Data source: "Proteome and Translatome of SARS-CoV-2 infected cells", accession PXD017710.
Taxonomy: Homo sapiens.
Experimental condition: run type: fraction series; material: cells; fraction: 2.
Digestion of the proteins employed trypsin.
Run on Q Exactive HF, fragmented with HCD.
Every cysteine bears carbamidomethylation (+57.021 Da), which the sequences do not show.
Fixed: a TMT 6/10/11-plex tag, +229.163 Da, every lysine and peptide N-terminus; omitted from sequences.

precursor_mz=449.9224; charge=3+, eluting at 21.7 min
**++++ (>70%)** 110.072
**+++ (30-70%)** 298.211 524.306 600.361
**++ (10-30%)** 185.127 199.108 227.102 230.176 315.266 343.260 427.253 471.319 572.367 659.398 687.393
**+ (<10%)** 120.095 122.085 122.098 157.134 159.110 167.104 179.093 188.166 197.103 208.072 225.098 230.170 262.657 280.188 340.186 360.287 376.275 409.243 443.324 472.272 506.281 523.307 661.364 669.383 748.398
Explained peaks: y1 at 376.275; y4 at 748.398; b1 at 343.260; b2 at 471.319; b3 at 600.361; a1 at 315.266; a2 at 443.324; a3 at 572.367
Sequence: LQEENEK
Probability: 75%
Could also be: IQEEENK [10%]
More than one peptide fits the precursor and some of the fragments.
Neutral mass: 1346.745 Da